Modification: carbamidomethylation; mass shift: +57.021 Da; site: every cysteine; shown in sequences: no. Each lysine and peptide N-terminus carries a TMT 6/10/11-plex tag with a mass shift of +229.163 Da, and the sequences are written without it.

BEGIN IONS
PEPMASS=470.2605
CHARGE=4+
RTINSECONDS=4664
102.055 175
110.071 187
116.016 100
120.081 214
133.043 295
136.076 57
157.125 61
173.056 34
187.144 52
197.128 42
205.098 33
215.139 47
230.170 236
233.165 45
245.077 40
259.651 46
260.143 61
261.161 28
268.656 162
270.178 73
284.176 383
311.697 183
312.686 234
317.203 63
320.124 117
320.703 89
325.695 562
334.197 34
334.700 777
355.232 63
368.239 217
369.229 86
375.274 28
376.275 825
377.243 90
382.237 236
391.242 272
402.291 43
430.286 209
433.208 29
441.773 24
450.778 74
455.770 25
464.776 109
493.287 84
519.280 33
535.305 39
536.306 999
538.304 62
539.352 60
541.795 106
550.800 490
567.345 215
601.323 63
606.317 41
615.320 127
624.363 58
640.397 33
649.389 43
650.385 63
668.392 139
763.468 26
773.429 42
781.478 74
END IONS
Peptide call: SLHTLFGDELCK (0.99)
Calculated monoisotopic mass: 1877.0123 Da
Matched intensity: 82%
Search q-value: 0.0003
From protein: Albumin (ALB, P02769)
Precursor neutral mass: 1877.013 Da
Peak identities: 376.275 is y1 +K, 536.306 is y2 +C, 268.656 is y2++, 649.389 is y3 +L, 317.203 is b1 +S, 430.286 is b2 +L, 567.345 is b3 +H, 284.176 is b3++, 668.392 is b4 +T, 334.700 is b4++, 781.478 is b5 +L, 391.242 is b5++, 464.776 is b6++ +F, 493.287 is b7++ +G, 550.800 is b8++ +D, 615.320 is b9++ +E, 519.280 is y2-NH3, 260.143 is y2-NH3++, 650.385 is b4-H2O, 325.695 is b4-H2O++, 763.468 is b5-H2O, 382.237 is b5-H2O++, 455.770 is b6-H2O++, 541.795 is b8-H2O++, 606.317 is b9-H2O++, 402.291 is a2, 539.352 is a3, 640.397 is a4, 173.056 is int(GD), 187.144 is int(TL-CO), 197.128 is int(TL-H2O), 205.098 is int(FG), 215.139 is int(TL), 233.165 is int(LF-CO), 245.077 is int(DE), 261.161 is int(LF), 320.124 is int(FGD), 433.208 is int(LFGD), 102.055 is immonium E, 110.071 is immonium H, 120.081 is immonium F, 133.043 is immonium C(cam), 230.170 is intact tag

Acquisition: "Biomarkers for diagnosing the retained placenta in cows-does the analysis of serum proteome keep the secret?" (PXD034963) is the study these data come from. Derived from Bos taurus. Proteolysis was carried out with trypsin. MS/MS acquired on Q Exactive.